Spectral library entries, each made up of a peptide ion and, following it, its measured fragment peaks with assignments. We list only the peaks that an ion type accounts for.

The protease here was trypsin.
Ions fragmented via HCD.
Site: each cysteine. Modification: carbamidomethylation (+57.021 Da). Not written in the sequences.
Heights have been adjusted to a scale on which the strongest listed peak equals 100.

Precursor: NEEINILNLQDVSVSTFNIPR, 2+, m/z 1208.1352
228.134 | 33 (int. IN)
244.093 | 66 (b2)
272.172 | 77 (y2)
373.137 | 61 (b3)
600.263 | 45 (b5)
646.372 | 22 (y5)
696.325 | 35 (b6-NH3)
713.347 | 48 (b6)
834.439 | 50 (y7)
1020.541 | 60 (y9)
1234.631 | 49 (y11)
1362.707 | 84 (y12)
1589.837 | 100 (y14)
1702.917 | 89 (y15)
1930.029 | 36 (y17)
Certainty: 99%